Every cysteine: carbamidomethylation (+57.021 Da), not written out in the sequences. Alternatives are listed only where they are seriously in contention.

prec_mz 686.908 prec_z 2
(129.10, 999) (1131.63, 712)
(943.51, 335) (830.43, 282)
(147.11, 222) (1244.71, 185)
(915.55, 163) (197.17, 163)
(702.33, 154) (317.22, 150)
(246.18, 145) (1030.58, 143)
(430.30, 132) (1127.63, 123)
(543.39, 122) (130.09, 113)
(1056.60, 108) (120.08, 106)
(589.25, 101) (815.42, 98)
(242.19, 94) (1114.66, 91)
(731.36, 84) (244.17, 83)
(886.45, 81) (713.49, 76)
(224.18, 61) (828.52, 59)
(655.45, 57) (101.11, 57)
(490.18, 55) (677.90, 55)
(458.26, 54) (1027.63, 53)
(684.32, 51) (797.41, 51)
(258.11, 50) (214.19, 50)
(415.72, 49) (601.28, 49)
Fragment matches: 147.11 [y1 +K] | 246.18 [y2 +V] | 317.22 [y3 +A] | 430.30 [y4 +L] | 543.39 [y5 +L] | 713.49 [y7 +AV] | 828.52 [y8 +N[Deamidated]] | 915.55 [y9 +S] | 1030.58 [y10 +D] | 1131.63 [y11 +T] | 1244.71 [y12 +I] | 242.19 [b2 +KI] | 458.26 [b4 +TD] | 731.36 [b7 +SN[Deamidated]A] | 830.43 [b8 +V] | 415.72 [b8++] | 943.51 [b9 +L] | 1056.60 [b10 +L] | 1127.63 [b11 +A] | 129.10 [y1-H2O] | 130.09 [y1-NH3] | 224.18 [b2-H2O] | 101.11 [a1] | 214.19 [a2] | 677.90 [precursor-H2O++]
Best candidate: KITDSN[Deamidated]AVLLAVK, 99%
Molecular formula: C61H109N15O20
Monoisotopic mass: 1371.7973 Da
Bonds covered: 12 of 12
Protein: Outer surface protein C (ospC, Q44977)
Residues whose order the peaks leave open: none

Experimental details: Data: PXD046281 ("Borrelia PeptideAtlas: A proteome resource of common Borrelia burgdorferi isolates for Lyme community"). Organism: Borreliella burgdorferi. Conditions of this sample: run type: fraction series; strain: B31-5A4; extract: total proteome, high pH reversed-phase fractionation; fraction: fraction 4.